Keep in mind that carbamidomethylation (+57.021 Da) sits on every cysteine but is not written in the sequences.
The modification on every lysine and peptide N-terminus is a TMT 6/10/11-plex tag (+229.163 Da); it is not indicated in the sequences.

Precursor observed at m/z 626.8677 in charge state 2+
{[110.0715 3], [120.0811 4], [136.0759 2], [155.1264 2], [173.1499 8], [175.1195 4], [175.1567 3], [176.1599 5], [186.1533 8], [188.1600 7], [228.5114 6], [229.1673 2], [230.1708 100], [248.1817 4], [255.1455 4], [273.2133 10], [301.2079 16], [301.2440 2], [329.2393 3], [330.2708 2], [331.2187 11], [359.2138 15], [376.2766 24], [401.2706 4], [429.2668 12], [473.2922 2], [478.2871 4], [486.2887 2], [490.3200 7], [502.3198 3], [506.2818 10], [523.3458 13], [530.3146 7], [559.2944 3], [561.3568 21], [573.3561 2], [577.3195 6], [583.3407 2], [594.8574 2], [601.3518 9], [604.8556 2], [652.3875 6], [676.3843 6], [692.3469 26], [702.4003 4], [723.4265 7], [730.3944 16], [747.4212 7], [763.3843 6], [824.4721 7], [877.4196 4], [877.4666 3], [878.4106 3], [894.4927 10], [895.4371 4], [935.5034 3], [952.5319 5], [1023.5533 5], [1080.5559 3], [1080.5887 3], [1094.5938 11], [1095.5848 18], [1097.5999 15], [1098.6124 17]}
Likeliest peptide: AQTAEFK
P(correct): 0.99
Mods: only the fixed ones | Monoisotopic mass: 1251.7229 Da | Precursor error: -1.6 ppm | Intensity explained: 47% | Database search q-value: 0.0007 | Organism: Saccharomyces cerevisiae | Specificity: one end was not made by the enzyme | Order taken from the database: none
Marked peaks:
m/z 120.0811: Imm-F
m/z 230.1708: cleaved tag
m/z 273.2133: a1
m/z 301.2079: b1
m/z 376.2766: y1
m/z 401.2706: a2
m/z 429.2668: b2
m/z 502.3198: a3
m/z 523.3458: y2
m/z 530.3146: b3
m/z 573.3561: a4
m/z 583.3407: b4-H2O
m/z 601.3518: b4
m/z 652.3875: y3
m/z 702.4003: a5
m/z 723.4265: y4
m/z 730.3944: b5
m/z 824.4721: y5
m/z 877.4666: b6
m/z 935.5034: y6-NH3
m/z 952.5319: y6

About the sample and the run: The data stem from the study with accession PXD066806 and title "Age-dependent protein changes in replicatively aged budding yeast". This one is from Saccharomyces cerevisiae. Conditions of this sample: strain: BY4743 (diploid); material: isolated nuclei. Peptides were generated by digestion with trypsin. The peptides were measured on Q Exactive.